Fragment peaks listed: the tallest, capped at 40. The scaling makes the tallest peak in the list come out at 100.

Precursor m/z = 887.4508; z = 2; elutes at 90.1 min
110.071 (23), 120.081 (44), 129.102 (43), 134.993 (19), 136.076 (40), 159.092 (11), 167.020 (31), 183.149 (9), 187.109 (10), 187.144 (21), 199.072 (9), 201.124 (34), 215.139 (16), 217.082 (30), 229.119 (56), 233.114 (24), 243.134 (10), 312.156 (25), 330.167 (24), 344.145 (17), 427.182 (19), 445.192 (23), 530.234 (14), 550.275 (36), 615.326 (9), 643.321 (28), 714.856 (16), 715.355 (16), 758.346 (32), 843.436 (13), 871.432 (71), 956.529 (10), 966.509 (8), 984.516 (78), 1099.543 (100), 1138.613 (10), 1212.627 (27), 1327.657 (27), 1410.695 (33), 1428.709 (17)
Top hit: TGFSHIDLIDLDTIDV
Posterior probability: 99%
Formula: C79H124N18O28
Calculated monoisotopic mass: 1772.8832 Da
Share of listed intensity explained: 80%
Cleavages seen: 10 of 15
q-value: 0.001
From protein: SUMO-activating enzyme subunit 2 (UBA2, Q9UBT2)
Position in protein: 39-54
Species: Homo sapiens
Neutral mass: 1772.887 Da
Peak identities:
110.071 23 imm(H)
120.081 44 imm(F)
129.102 43 unknown
134.993 19 unknown
136.076 40 unknown
159.092 11 unknown
167.020 31 unknown
183.149 9 unknown
187.109 10 unknown
187.144 21 internal-TI-CO
199.072 9 internal-DT-H2O
201.124 34 internal-ID-CO
215.139 16 internal-TI
217.082 30 internal-DT
229.119 56 internal-ID
233.114 24 y2
243.134 10 unknown
312.156 25 internal-LDT-H2O
330.167 24 internal-LDT
344.145 17 internal-DLD
427.182 19 unknown
445.192 23 internal-DLDT
530.234 14 b5
550.275 36 b10++
615.326 9 a6
643.321 28 b6
714.856 16 b13++
715.355 16 b13++ M+1
758.346 32 b7
843.436 13 a8
871.432 71 b8
956.529 10 unknown
966.509 8 b9-H2O
984.516 78 b9
1099.543 100 b10
1138.613 10 unknown
1212.627 27 b11
1327.657 27 b12
1410.695 33 b13-H2O
1428.709 17 b13

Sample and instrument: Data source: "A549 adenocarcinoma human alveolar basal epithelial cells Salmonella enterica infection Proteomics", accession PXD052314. Organisms in this study: Escherichia coli and Homo sapiens. Recorded for this sample: strain: A549; material: cells. These peptides were analyzed without prior protease digestion. Acquired on Orbitrap Exploris 480 with HCD.